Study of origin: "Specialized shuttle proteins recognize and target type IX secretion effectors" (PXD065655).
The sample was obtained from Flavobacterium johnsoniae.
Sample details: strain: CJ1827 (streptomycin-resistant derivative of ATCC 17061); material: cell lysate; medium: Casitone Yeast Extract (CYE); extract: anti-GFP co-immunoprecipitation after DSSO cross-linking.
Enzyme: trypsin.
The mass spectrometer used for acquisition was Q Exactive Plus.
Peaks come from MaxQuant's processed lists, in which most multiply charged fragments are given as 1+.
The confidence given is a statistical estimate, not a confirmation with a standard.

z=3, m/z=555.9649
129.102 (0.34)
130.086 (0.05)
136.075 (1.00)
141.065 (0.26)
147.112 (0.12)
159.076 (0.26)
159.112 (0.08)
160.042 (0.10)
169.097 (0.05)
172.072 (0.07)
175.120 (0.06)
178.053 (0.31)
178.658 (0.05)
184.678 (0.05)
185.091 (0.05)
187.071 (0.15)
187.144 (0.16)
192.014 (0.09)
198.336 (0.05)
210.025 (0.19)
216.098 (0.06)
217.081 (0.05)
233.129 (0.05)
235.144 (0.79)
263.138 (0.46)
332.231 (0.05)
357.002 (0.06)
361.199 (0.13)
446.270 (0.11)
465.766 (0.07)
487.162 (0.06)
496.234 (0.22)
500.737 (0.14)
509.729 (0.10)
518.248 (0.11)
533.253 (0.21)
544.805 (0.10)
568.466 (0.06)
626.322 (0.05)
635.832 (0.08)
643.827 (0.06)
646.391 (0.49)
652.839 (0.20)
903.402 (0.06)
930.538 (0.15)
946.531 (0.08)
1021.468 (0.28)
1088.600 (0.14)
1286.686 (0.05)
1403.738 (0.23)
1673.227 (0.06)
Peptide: VYVSEGTGNITVNK[Carbamidomethyl]K (confidence 0.90)
Elemental formula: C72H120N20O25; Calculated mass: 1664.8733 Da; Share of listed intensity explained: 64%; Bond coverage: 8 of 14; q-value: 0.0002; Source protein: Small ribosomal subunit protein uS9 (rpsI, A0A1M6R974)
What each peak is:
imm Y 136.075
a2 235.144
y5 646.391
b2 263.138
y1-H2O 129.102
internal GT 159.076
internal GT-H2O 141.065
y13 1403.738
y12 2+ 652.839
y8 930.538
internal EG 187.071
y10 1088.600
y1 147.112
y3 446.270
y10 2+ 544.805
internal GN 172.072
y8 2+ 465.766
y12-H2O 2+ 643.827
internal GTG 216.098
y12-H2O 1286.686
internal SE 217.081
y1-NH3 130.086
y2 332.231